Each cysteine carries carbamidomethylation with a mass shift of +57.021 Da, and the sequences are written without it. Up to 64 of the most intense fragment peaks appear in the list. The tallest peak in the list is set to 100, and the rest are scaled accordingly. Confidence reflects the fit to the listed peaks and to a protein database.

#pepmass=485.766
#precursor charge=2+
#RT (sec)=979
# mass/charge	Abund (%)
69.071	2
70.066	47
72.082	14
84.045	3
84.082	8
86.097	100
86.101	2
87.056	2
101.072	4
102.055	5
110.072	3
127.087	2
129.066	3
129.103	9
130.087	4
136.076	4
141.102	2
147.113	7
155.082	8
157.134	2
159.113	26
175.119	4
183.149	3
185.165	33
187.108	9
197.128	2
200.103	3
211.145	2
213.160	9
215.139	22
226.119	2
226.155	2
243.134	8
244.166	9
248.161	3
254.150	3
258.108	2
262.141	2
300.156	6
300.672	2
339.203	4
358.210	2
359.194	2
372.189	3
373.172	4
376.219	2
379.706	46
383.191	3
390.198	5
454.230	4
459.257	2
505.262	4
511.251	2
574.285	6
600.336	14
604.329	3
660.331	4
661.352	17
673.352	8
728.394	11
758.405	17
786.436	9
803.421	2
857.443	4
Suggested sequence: LEGAPIQDK (confidence 99%)
Elemental formula: C42H71N11O15 | Calculated mass: 969.5131 Da | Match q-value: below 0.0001 | Neutral mass: 969.517 Da | Residues whose order the peaks leave open: P5-I6
Ion assignments: 147.113 (y1) | 262.141 (y2) | 390.198 (y3) | 600.336 (y5) | 300.672 (y5++) | 728.394 (y7) | 857.443 (y8) | 243.134 (b2) | 300.156 (b3) | 129.103 (y1-H2O) | 130.087 (y1-NH3) | 372.189 (y3-H2O) | 373.172 (y3-NH3) | 215.139 (a2) | 129.066 (internal GA) | 183.149 (internal PI-CO) | 211.145 (internal PI) | 226.119 (internal GAP) | 258.108 (internal EGA) | 339.203 (internal PIQ) | 454.230 (internal PIQD) | 70.066 (Imm-P) | 84.045 (Imm-E-H2O) | 84.082 (Imm-K-NH3) | 86.097 (Imm-L/I) | 101.072 (Imm-Q) | 102.055 (Imm-E)

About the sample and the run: The runs appear to be proteomic (1 µg total) injections of what may be sand samples, possibly extracted with acetic acid. They fall into two groups (e1 and e2) with three runs each. Protein cleavage by trypsin. Fragmentation mode: HCD.